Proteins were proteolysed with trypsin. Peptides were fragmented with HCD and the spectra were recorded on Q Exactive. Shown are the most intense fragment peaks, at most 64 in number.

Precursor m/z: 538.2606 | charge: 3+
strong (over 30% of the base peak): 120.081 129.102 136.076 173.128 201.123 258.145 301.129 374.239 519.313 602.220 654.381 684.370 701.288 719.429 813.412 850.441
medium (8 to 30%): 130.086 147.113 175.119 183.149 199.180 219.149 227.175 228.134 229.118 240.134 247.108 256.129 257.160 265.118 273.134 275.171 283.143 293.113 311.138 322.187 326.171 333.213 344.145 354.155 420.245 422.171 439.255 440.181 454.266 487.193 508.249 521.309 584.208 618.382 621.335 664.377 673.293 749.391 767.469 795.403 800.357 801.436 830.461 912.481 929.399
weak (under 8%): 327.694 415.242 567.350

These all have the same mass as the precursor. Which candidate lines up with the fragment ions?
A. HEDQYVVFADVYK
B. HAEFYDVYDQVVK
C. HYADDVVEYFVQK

HYADDVVEYFVQK (C).

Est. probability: 99%
Fragment matches:
| m/z | ion |
|---|---|
| 120.081 | imm F |
| 129.102 | y1-H2O+ |
| 130.086 | y1-NH3+ |
| 136.076 | imm Y |
| 147.113 | y1+ |
| 201.123 | internal VE-CO |
| 228.134 | internal VQ |
| 229.118 | internal VE |
| 257.160 | y2-H2O+ |
| 258.145 | y2-NH3+ |
| 265.118 | internal EY-CO |
| 273.134 | a2+ |
| 275.171 | y2+ |
| 283.143 | internal YF-CO |
| 293.113 | internal EY |
| 301.129 | b2+ |
| 311.138 | internal YF |
| 354.155 | b3-H2O+ |
| 374.239 | y3+ |
| 422.171 | internal EYF-H2O |
| 440.181 | internal EYF |
| 487.193 | b4+ |
| 521.309 | y4+ |
| 584.208 | b5-H2O+ |
| 602.220 | b5+ |
| 673.293 | a6+ |
| 684.370 | y5+ |
| 701.288 | b6+ |
| 795.403 | y6-H2O+ |
| 800.357 | b7+ |
| 813.412 | y6+ |
| 912.481 | y7+ |
| 929.399 | b8+ |